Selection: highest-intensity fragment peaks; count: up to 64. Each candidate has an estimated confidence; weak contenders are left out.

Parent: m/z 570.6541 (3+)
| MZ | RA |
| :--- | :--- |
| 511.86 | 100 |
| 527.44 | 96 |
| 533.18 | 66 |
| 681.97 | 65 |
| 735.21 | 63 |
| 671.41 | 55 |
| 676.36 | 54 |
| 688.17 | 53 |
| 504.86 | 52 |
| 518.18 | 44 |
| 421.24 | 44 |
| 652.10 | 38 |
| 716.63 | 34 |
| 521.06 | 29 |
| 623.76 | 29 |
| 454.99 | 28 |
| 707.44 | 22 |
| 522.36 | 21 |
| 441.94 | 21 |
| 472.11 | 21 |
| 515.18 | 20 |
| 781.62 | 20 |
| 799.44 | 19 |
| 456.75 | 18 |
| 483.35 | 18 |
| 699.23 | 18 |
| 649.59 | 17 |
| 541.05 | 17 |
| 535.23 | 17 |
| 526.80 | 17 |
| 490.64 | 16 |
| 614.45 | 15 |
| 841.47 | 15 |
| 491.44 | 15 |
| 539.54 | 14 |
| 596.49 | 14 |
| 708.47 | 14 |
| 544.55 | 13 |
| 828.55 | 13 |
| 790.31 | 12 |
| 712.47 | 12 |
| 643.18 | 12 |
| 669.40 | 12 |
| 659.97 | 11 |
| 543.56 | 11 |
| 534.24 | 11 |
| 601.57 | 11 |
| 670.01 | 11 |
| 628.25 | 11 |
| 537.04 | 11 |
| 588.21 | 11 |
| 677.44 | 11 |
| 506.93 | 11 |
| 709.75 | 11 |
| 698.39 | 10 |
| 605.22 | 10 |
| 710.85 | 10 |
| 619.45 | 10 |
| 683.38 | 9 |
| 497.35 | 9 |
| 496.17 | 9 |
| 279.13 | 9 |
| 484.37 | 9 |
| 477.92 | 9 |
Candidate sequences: {"[+42.0106]-AKKLSSPKEYKEFI": 0.99}
PTMs: acetylation on the N-terminus | Elemental formula: C80H128N18O23 | Mass error: +0.3 ppm | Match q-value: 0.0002 | Protein: 4-nitrophenylphosphatase (pho2, Q00472) | Species: Schizosaccharomyces pombe | Measured neutral mass: 1708.940 Da | Order taken from the database: K3-L4, P7-K8, Y10-K11, F13-I14
Ion assignments:
y8(2+) 527.44
y13(3+) 533.18
y12(2+) 735.21
b11(2+) 652.10
b12(2+) 716.63
b8(2+) 441.94
b4 483.35
y5 699.23
y10(2+) 614.45
y6 828.55
y2 279.13

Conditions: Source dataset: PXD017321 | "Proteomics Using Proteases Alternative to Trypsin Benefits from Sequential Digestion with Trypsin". This one is from Schizosaccharomyces pombe OY26. Conditions of this sample: strain: oy26; material: whole cell lysate; extract: in-gel digest with AspN. The proteins underwent Asp-N digestion. Recorded with CID fragmentation (instrument: LTQ Orbitrap Elite). Fragment tolerance: 0.5 m/z.